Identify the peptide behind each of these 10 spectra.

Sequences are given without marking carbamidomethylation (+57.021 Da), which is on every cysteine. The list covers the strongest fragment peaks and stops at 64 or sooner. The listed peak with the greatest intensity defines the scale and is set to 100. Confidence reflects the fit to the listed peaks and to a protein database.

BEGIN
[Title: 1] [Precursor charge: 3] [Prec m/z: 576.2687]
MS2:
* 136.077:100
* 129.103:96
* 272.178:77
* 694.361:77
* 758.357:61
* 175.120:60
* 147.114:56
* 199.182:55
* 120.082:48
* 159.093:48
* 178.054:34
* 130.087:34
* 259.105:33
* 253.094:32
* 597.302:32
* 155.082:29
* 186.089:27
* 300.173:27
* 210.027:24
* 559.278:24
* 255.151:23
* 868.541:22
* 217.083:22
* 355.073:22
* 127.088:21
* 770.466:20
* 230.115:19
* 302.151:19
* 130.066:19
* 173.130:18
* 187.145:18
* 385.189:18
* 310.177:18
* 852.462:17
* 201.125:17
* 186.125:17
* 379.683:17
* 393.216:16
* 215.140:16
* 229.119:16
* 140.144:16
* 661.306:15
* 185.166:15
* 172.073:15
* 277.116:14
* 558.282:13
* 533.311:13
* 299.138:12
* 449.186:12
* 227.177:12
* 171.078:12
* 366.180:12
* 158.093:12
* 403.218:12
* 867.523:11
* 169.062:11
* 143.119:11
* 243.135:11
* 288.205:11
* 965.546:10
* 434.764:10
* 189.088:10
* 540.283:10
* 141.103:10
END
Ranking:
- LLDHM(ox)QNTPGFM(ox)YK 0.90
Modifications: oxidation on M5 and oxidation on M12
Elemental formula: C76H115N19O23S2
Monoisotopic mass: 1725.7855 Da
From protein: ATP-dependent RNA helicase DDX18 (DDX18, Q9NVP1)
Residues: 312-325
Organism: Homo sapiens
Fragment ions: 136.077 Imm-Y; 129.103 y1-H2O; 694.361 y6-CH4SO; 758.357 y6; 147.114 y1; 199.182 a2; 120.082 Imm-F; 130.087 y1-NH3; 302.151 internal-PGF; 310.177 y2; 379.683 y6++; 393.216 y3-CH4SO; 661.306 y5; 449.186 internal-PGFM(ox); 227.177 b2; 366.180 internal-LDH; 540.283 y4-CH4SO

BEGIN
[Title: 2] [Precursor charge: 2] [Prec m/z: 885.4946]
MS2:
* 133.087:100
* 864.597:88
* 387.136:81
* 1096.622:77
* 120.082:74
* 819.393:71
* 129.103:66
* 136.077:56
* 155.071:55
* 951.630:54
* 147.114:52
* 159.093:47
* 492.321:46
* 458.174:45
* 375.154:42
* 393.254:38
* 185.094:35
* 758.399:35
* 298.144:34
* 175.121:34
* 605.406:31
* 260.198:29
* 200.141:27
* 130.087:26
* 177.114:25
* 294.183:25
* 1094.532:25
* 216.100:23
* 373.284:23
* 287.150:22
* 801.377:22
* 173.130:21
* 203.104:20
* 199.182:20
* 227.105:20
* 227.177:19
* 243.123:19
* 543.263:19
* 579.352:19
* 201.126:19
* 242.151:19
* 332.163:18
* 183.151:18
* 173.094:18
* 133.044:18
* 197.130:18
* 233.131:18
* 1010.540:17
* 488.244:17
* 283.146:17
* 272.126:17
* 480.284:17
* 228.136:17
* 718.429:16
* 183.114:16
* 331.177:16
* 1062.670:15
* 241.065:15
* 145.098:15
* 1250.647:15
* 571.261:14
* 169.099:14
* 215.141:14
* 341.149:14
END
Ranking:
- TTSSQWQSPPVVVILK 0.90
Modifications: none
Elemental formula: C81H132N20O24
Monoisotopic mass: 1768.9723 Da
From protein: Origin recognition complex subunit 3 (ORC3, Q9UBD5)
Residues: 205-220
Organism: Homo sapiens
Fragment ions: 864.597 y8; 129.103 y1-H2O; 951.630 y9; 147.114 y1; 159.093 Imm-W; 492.321 internal-PPVVV; 393.254 internal-PPVV; 185.094 b2-H2O; 605.406 internal-PPVVVI; 260.198 y2; 130.087 y1-NH3; 294.183 internal-PPV; 373.284 y3; 203.104 b2; 272.126 b3-H2O; 1062.670 y10-NH3

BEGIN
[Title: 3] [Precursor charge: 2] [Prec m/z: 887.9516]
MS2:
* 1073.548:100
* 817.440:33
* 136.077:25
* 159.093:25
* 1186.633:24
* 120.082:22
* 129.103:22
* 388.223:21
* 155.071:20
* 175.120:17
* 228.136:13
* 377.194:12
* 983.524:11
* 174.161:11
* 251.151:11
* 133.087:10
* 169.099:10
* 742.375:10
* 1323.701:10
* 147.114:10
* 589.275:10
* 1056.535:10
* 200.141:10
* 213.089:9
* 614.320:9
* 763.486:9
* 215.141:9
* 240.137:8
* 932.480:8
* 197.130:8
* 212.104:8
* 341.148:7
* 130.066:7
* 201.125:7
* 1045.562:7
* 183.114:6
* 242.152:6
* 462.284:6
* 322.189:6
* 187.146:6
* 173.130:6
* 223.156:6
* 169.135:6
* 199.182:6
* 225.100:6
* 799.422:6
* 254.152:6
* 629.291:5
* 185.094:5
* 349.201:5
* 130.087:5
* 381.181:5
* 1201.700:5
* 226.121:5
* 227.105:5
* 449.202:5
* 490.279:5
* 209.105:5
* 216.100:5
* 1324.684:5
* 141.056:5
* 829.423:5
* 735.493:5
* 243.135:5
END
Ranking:
- PDPAAHLPFFYGSISR 0.99
Modifications: none
Elemental formula: C84H119N21O22
Monoisotopic mass: 1773.8839 Da
From protein: Tyrosine-protein kinase ZAP-70 (ZAP70, P43403)
Residues: 2-17
Organism: Homo sapiens
Fragment ions: 1073.548 y9; 136.077 Imm-Y; 1186.633 y10; 120.082 Imm-F; 175.120 y1; 377.194 internal-PAAH; 1323.701 y11; 589.275 b6; 1056.535 y9-NH3; 213.089 b2; 240.137 internal-PAA; 322.189 internal-AHL; 799.422 b8; 185.094 a2; 381.181 b4; 490.279 internal-PAAHL; 829.423 y7

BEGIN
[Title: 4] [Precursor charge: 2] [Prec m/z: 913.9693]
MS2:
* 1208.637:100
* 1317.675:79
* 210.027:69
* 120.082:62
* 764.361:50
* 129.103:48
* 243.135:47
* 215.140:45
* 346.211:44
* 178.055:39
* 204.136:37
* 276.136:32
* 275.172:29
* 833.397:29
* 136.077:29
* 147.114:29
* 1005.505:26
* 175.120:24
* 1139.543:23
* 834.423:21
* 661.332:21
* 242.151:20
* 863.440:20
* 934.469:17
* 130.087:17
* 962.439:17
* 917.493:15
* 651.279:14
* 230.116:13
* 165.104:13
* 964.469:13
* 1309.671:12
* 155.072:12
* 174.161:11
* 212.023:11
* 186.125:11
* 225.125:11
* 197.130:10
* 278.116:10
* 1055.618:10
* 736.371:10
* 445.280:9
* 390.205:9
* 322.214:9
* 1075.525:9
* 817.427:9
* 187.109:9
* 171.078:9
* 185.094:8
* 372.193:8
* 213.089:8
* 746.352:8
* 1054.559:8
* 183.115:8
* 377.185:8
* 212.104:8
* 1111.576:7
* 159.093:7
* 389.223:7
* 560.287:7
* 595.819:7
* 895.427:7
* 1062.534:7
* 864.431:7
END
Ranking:
- ELFQTPGHTEELVAAGK 0.99
Modifications: none
Elemental formula: C81H127N21O27
Monoisotopic mass: 1825.9210 Da
From protein: Proliferation marker protein Ki-67 (MKI67, P46013)
Residues: 1229-1245
Organism: Homo sapiens
Fragment ions: 1208.637 y12; 120.082 Imm-F; 129.103 y1-H2O; 243.135 b2; 215.140 a2; 346.211 y4; 204.136 y2; 275.172 y3; 147.114 y1; 242.151 internal-VAA; 130.087 y1-NH3; 917.493 y9; 651.279 internal-PGHTEE; 1309.671 y13; 186.125 y2-H2O; 225.125 b2-H2O; 445.280 y5; 390.205 b3; 187.109 y2-NH3; 372.193 b3-H2O; 1054.559 y10; 377.185 internal-FQT; 1111.576 y11; 389.223 internal-LFQ; 595.819 y12-H2O++

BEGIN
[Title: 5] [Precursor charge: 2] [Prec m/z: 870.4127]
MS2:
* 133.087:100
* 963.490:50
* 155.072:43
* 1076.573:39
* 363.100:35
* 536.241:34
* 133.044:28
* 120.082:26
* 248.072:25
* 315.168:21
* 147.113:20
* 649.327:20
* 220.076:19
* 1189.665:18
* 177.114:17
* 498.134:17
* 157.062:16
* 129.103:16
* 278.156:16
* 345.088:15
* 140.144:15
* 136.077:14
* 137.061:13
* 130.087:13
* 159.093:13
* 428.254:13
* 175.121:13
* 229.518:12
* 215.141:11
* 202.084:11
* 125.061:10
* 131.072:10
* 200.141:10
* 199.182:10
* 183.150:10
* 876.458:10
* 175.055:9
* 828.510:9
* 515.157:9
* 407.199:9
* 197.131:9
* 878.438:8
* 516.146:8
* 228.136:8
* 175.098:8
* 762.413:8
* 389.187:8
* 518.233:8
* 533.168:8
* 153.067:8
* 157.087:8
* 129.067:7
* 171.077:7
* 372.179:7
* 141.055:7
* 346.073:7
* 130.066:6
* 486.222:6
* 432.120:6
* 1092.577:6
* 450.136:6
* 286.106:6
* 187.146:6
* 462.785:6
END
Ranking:
- CSDSTLLSNLLEEMK 0.99
Modifications: only the fixed ones
Elemental formula: C71H122N18O28S2
Monoisotopic mass: 1738.8117 Da
From protein: AP-3 complex subunit delta-1 (AP3D1, O14617)
Residues: 1133-1147
Organism: Homo sapiens
Fragment ions: 963.490 y8; 1076.573 y9; 363.100 b3; 536.241 y4; 133.044 a1; 248.072 b2; 315.168 internal-LSN; 147.113 y1; 649.327 y5; 220.076 a2; 1189.665 y10; 129.103 y1-H2O; 278.156 y2; 345.088 b3-H2O; 130.087 y1-NH3; 428.254 internal-LLSN; 215.141 internal-TL; 202.084 internal-SN; 200.141 internal-NL-CO; 876.458 y7; 407.199 y3; 197.131 internal-TL-H2O; 228.136 internal-NL; 762.413 y6; 389.187 y3-H2O; 518.233 y4-H2O; 533.168 b5-H2O; 372.179 internal-LEE; 432.120 b4-H2O; 450.136 b4; 187.146 internal-TL-CO

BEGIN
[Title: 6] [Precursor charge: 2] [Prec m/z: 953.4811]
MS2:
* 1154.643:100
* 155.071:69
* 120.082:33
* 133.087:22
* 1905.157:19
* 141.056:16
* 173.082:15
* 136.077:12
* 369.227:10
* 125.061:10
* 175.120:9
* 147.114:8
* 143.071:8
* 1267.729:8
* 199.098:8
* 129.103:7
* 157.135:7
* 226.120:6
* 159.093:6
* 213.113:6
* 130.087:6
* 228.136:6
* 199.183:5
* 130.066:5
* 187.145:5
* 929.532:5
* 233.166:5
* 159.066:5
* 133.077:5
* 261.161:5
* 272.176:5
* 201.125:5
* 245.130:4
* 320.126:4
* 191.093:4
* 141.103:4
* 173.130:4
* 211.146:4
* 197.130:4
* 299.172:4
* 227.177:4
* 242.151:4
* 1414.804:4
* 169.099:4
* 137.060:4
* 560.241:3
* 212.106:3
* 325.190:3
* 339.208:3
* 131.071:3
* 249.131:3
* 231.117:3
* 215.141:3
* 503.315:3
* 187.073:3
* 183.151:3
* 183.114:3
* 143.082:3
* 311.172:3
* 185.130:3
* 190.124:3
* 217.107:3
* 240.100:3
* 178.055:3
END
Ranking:
- GDGFDFLPQLNSVFPPR 0.90
Modifications: none
Elemental formula: C89H128N22O25
Monoisotopic mass: 1904.9421 Da
From protein: Protein NEDD1 (NEDD1, Q8NHV4)
Residues: 430-446
Organism: Homo sapiens
Fragment ions: 1154.643 y10; 120.082 Imm-F; 369.227 y3; 175.120 y1; 1267.729 y11; 929.532 y8; 272.176 y2; 320.126 internal-DGF; 1414.804 y12; 339.208 internal-LPQ

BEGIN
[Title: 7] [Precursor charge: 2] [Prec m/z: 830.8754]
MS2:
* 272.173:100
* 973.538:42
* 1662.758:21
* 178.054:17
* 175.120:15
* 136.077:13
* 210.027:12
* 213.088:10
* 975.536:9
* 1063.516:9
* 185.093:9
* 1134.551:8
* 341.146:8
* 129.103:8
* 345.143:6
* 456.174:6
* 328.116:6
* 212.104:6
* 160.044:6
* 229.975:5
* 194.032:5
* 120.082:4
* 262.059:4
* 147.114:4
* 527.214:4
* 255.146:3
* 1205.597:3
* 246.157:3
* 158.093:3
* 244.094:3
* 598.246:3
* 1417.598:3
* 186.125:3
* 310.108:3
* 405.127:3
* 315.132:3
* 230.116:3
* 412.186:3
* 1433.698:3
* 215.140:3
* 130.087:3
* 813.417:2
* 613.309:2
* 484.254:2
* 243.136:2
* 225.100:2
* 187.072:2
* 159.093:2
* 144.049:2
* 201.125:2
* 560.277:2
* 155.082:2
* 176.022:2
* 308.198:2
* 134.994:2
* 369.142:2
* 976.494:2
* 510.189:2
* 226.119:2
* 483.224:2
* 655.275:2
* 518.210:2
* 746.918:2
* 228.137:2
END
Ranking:
- DPDQAASYTVEPDPR 0.99
Modifications: none
Elemental formula: C70H105N19O28
Monoisotopic mass: 1659.7376 Da
From protein: Polyamine-transporting ATPase 13A2 (ATP13A2, Q9NQ11)
Residues: 805-819
Organism: Homo sapiens
Fragment ions: 272.173 y2; 175.120 y1; 136.077 Imm-Y; 213.088 b2; 1063.516 y9; 185.093 a2; 1134.551 y10; 341.146 internal-PDQ; 456.174 b4; 328.116 b3; 212.104 internal-AAS-H2O; 527.214 b5; 255.146 y2-NH3; 1205.597 y11; 158.093 y1-NH3; 244.094 internal-DQ; 598.246 b6; 310.108 b3-H2O; 315.132 internal-DQA; 230.116 internal-AAS; 412.186 internal-PDQA; 813.417 y7; 484.254 y4; 201.125 internal-TV; 510.189 b5-NH3; 483.224 internal-PDQAA

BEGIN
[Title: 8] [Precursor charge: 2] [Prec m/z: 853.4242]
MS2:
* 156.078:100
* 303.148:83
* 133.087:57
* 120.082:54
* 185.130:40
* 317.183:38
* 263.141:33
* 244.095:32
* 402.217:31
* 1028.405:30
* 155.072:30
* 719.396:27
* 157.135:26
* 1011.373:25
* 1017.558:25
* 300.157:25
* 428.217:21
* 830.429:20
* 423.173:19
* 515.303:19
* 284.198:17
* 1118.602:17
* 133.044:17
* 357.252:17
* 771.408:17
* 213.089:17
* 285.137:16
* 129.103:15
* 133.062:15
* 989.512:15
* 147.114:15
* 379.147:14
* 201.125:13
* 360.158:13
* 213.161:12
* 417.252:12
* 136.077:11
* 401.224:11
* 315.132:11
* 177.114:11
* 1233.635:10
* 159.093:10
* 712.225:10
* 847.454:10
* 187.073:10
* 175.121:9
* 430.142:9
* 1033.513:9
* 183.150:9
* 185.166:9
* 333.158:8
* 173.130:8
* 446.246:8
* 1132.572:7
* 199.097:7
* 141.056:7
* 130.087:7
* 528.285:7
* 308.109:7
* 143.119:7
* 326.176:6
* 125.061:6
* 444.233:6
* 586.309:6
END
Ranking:
- FPDLTVEDLETDALK 0.90
Modifications: none
Elemental formula: C76H120N16O28
Monoisotopic mass: 1704.8458 Da
From protein: Protein phosphatase Slingshot homolog 2 (SSH2, Q76I76)
Residues: 589-603
Organism: Homo sapiens
Fragment ions: 120.082 Imm-F; 129.103 y1-H2O; 147.114 y1; 360.158 b3; 1233.635 y11; 1033.513 y9; 1132.572 y10; 130.087 y1-NH3

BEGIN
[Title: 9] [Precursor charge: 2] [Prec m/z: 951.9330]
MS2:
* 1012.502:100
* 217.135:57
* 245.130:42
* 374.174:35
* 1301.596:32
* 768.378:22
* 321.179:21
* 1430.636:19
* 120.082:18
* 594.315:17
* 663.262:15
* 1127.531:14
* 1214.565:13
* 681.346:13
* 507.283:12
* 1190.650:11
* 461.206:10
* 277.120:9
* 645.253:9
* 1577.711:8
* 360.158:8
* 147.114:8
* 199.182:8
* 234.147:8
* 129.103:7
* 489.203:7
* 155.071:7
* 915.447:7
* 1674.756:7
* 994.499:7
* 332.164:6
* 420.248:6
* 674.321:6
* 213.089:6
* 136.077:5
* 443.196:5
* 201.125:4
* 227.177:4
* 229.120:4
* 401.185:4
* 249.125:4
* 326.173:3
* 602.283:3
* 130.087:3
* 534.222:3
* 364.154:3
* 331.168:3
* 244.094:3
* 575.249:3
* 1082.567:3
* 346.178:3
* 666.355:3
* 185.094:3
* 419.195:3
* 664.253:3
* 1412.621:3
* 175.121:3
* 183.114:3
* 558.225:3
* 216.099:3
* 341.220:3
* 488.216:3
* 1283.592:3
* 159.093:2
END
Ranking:
- LDPFESSDPFSSSSVSSK 0.99
Modifications: none
Elemental formula: C82H123N19O33
Monoisotopic mass: 1901.8531 Da
From protein: Epidermal growth factor receptor substrate 15-like 1 (EPS15L1, Q9UBC2)
Residues: 702-719
Organism: Homo sapiens
Fragment ions: 1012.502 y10; 217.135 internal-PF-CO; 245.130 internal-PF; 374.174 internal-PFE; 1301.596 y13; 768.378 y8; 321.179 y3; 1430.636 y14; 120.082 Imm-F; 594.315 y6; 1127.531 y11; 1214.565 y12; 681.346 y7; 507.283 y5; 461.206 internal-PFES; 277.120 internal-FE; 1577.711 y15; 360.158 internal-DPF; 147.114 y1; 234.147 y2; 129.103 y1-H2O; 489.203 internal-DPFE; 915.447 y9; 1674.756 y16; 994.499 y10-H2O; 332.164 internal-PFS; 420.248 y4; 213.089 internal-DP; 201.125 a2; 229.120 b2; 249.125 internal-FE-CO; 326.173 b3; 602.283 b5; 130.087 y1-NH3; 364.154 internal-FES; 185.094 internal-DP-CO; 419.195 internal-PFSS; 1412.621 y14-H2O; 1283.592 y13-H2O

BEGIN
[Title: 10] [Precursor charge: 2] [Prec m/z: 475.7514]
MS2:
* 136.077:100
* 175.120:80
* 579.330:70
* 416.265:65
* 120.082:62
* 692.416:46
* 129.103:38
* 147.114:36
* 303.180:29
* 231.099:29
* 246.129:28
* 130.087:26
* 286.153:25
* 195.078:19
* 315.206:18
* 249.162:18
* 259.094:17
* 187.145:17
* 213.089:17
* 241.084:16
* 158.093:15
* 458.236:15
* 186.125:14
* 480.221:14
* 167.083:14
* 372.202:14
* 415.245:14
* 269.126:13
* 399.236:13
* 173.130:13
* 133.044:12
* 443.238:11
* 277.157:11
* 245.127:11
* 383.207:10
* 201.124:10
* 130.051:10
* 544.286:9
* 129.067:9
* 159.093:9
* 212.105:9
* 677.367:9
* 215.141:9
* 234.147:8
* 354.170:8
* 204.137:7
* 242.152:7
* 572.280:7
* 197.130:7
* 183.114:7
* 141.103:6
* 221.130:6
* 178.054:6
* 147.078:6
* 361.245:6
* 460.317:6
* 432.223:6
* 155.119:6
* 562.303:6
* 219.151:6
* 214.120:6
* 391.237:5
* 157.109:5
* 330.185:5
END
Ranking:
- EELYLQR 0.99
Modifications: none
Elemental formula: C42H67N11O14
Monoisotopic mass: 949.4869 Da
From protein: Structural maintenance of chromosomes protein 4 (SMC4, Q9NTJ3)
Residues: 1100-1106
Organism: Homo sapiens
Fragment ions: 136.077 Imm-Y; 175.120 y1; 579.330 y4; 416.265 y3; 692.416 y5; 303.180 y2; 231.099 a2; 286.153 y2-NH3; 249.162 internal-LY-CO; 259.094 b2; 241.084 b2-H2O; 158.093 y1-NH3; 399.236 y3-NH3; 277.157 internal-LY; 354.170 b3-H2O; 242.152 internal-LQ; 562.303 y4-NH3; 157.109 y1-H2O

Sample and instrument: The sample was sourced from Homo sapiens. Proximity-labelling proteomics to find proteins interacting with the Kv1.3 potassium channel in Jurkat T cells. TurboID was fused to the N or C terminus of Kv1.3, or to a C-terminal fusion lacking the PDZ-binding motif, and stably expressed. Biotinylated proteins (streptavidin pull-down) and whole-cell proteomes were compared with untransduced control cells (n=3 per group). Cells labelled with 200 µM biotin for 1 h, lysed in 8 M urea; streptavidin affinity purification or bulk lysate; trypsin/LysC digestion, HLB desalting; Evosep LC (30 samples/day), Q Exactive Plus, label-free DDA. Proteolytic enzyme: trypsin. Fragments with a clear isotope pattern were recalculated as singly charged ions.